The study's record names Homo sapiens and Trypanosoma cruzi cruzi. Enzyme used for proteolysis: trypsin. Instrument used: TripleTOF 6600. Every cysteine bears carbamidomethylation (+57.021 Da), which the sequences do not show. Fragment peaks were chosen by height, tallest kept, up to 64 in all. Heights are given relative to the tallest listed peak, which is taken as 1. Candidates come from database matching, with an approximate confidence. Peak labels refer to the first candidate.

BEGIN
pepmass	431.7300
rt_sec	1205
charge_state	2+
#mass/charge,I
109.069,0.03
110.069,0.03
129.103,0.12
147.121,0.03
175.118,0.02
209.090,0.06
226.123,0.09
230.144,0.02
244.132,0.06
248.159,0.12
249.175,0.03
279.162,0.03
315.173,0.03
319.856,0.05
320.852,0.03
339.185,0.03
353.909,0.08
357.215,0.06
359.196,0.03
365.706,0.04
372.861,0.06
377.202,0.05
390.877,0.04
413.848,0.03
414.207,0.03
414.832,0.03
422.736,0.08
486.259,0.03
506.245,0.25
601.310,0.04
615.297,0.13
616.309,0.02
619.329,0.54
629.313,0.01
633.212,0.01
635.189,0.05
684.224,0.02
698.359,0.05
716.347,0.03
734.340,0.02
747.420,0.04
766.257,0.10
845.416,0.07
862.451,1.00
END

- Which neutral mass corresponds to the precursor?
  With 1.00728 as the proton mass, (m/z − 1.00728) × 2 = 861.445 Da.

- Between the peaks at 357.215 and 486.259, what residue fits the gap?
  That is a gap of 129.044, so it matches glutamate (E) (residue mass 129.043).

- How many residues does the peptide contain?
  Its length is 7 residues.

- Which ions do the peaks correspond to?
  - 862.45: precursor+
- 619.33: y5+
- 506.25: y4+
- 615.30: b5+
- 129.10: y1-H2O+
- 248.16: y2+
- 244.13: b2+
- 357.22: b3+
- 377.20: y3+
- 365.71: y6-NH3++
- 601.31: y5-H2O+
- 747.42: y6+
- 359.20: y3-H2O+
- 486.26: b4+
- 716.35: b6+

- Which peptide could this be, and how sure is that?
  DKLEETK (99%)

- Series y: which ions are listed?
  y2, y3, y4, y5 and y6.

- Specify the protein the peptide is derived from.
  Serpin B5 (SERPINB5, P36952, Homo sapiens), residues 123 to 129.